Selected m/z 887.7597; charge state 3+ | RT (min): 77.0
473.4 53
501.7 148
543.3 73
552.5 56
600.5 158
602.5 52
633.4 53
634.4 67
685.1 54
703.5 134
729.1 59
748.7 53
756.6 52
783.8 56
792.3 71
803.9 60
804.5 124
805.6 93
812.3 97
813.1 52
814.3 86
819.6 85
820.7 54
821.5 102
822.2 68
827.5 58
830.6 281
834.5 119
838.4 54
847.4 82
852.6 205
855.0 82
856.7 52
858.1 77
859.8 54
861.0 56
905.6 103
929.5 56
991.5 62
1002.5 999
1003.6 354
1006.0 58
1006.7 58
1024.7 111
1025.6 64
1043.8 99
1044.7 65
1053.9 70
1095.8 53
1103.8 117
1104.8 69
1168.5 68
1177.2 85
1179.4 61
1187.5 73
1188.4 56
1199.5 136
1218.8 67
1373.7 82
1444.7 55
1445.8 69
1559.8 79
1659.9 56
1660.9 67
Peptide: YKDLIDEFYADANTPTTTENALR (prob. 0.99)
Mods: none; Matched intensity: 51%; Cleavages seen: 11 of 22; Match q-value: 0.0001; From protein: Long-chain-fatty-acid--CoA ligase ACSBG2 (ACSBG2, A0A8V1AJB1); Position in protein: 743-765; Stretches of unproven order: Y1-I5, D6-F8, Y9-D11, N20-R23
Matched peaks: 473.4 y4; 552.5 y10^2+; 600.5 y11-H2O^2+; 602.5 y5; 633.4 b5; 703.5 y6; 804.5 y7; 819.6 y15^2+; 821.5 b14-H2O^2+; 830.6 b14^2+; 905.6 y8; 929.5 b16^2+; 1002.5 y9; 1003.6 y9 13C; 1024.7 b8; 1025.6 b8 13C; 1103.8 y10; 1104.8 y10 13C; 1373.7 b11; 1444.7 b12; 1659.9 b14; 1660.9 b14 13C

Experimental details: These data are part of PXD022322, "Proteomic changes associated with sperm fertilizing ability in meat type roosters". Sampled organism(s): Gallus gallus. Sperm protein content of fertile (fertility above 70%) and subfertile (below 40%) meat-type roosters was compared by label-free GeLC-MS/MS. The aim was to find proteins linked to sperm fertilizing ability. The sample: material: spermatozoa. Digestion of the proteins employed trypsin. Which instrument? LTQ Orbitrap Velos. Fragment m/z values are accurate only to about 0.5.